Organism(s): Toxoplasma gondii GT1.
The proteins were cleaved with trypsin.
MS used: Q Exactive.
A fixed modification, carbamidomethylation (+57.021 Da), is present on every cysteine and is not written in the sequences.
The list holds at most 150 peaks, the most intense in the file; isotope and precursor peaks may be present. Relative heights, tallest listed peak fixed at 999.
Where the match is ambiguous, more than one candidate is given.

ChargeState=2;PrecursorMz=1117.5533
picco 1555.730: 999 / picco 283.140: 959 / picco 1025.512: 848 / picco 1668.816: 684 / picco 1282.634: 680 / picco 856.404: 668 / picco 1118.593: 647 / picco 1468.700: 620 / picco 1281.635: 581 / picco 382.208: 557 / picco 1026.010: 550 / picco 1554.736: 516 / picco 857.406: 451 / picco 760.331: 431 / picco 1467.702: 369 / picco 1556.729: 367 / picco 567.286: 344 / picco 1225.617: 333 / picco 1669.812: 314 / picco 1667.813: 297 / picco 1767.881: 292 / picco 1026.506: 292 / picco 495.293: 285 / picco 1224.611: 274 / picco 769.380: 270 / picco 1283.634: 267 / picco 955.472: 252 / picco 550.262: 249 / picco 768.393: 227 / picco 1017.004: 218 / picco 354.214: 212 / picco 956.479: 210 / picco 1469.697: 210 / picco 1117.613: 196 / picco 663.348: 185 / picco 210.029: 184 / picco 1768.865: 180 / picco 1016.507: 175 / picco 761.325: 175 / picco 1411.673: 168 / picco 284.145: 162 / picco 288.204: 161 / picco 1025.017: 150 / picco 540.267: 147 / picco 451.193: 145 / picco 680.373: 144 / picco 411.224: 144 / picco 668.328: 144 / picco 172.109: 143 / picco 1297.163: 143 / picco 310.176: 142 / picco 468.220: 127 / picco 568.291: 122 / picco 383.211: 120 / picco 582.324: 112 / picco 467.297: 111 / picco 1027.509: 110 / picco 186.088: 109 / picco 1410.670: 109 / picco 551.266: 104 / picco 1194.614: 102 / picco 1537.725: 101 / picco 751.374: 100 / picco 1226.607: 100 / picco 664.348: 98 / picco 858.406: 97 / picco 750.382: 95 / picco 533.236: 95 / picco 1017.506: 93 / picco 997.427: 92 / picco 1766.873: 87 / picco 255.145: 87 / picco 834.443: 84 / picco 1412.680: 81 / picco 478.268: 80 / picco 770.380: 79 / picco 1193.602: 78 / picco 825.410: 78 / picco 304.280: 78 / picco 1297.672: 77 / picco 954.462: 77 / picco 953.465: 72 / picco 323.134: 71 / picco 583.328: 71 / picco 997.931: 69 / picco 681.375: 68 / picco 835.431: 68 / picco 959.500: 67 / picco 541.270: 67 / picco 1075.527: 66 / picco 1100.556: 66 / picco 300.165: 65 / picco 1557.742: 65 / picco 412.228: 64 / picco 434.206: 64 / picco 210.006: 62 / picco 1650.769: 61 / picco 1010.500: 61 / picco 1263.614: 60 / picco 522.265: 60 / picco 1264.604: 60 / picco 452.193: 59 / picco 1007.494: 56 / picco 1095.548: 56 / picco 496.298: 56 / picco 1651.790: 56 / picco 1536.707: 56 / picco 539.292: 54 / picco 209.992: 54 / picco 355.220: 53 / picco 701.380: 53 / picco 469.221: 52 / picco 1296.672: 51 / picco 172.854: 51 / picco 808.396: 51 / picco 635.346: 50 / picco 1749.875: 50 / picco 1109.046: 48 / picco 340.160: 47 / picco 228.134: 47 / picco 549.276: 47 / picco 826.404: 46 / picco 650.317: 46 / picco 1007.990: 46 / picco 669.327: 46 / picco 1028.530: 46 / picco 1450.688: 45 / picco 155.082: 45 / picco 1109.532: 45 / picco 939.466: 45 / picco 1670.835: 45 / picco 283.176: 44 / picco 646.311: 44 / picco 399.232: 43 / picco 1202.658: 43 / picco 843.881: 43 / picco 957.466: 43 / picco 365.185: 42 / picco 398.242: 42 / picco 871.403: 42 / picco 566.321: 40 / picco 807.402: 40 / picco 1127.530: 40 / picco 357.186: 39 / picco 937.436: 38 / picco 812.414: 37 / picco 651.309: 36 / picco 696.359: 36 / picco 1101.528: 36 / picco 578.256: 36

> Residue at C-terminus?
Lysine, symbol K.

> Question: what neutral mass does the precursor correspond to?
With 1.00728 as the proton mass, (m/z − 1.00728) × 2 = 2233.092 Da.

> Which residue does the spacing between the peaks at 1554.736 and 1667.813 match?
gap=113.077; residue=leucine or isoleucine (L/I); residue mass=113.084

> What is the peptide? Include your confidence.
ANPGQVLSGEGPTAVSTQETYK (99%)

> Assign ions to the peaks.
155.082 (internal-PG), 186.088 (b2), 228.134 (internal-QV), 255.145 (a3), 283.140 (b3), 284.145 (b3 isotope), 310.176 (y2), 323.134 (b4-NH3), 340.160 (b4), 382.208 (internal-PGQV), 383.211 (internal-PGQV isotope), 398.242 (internal-GQVL), 411.224 (y3), 412.228 (y3 isotope), 451.193 (b5-NH3), 452.193 (b5-NH3 isotope), 468.220 (b5), 469.221 (b5 isotope), 495.293 (internal-PGQVL), 496.298 (internal-PGQVL isotope), 522.265 (y4-H2O), 539.292 (a6), 540.267 (y4), 541.270 (y4 isotope), 549.276 (b6-H2O), 550.262 (b6-NH3), 551.266 (b6-NH3 isotope), 567.286 (b6), 568.291 (b6 isotope), 582.324 (internal-PGQVLS), 583.328 (internal-PGQVLS isotope), 650.317 (y5-H2O), 651.309 (y5-NH3), 663.348 (b7-NH3), 664.348 (b7-NH3 isotope), 668.328 (y5), 669.327 (y5 isotope), 680.373 (b7), 681.375 (b7 isotope), 750.382 (b8-NH3), 751.374 (y6-H2O), 769.380 (y6), 770.380 (y6 isotope), 807.402 (b9-NH3), 825.410 (y16-H2O++), 856.404 (y7), 857.406 (y7 isotope), 858.406 (y7 2nd isotope), 939.466 (y18-NH3++), 953.465 (b10), 954.462 (b10 isotope), 955.472 (y8), 956.479 (y8 isotope), 1010.500 (b11), 1016.507 (y20-NH3++), 1017.004 (y20-NH3++ isotope), 1017.506 (y20-NH3++ 2nd isotope), 1025.017 (y20++), 1109.046 (parent-NH3++), 1109.532 (y10-H2O), 1224.611 (y11), 1225.617 (y11 isotope), 1263.614 (y12-H2O), 1281.635 (y12), 1282.634 (y12 isotope), 1283.634 (y12 2nd isotope), 1410.670 (y13), 1411.673 (y13 isotope), 1412.680 (y13 2nd isotope), 1450.688 (y14-NH3), 1467.702 (y14), 1468.700 (y14 isotope), 1469.697 (y14 2nd isotope), 1536.707 (y15-H2O), 1537.725 (y15-NH3), 1554.736 (y15), 1650.769 (y16-NH3), 1667.813 (y16), 1749.875 (y17-NH3), 1766.873 (y17)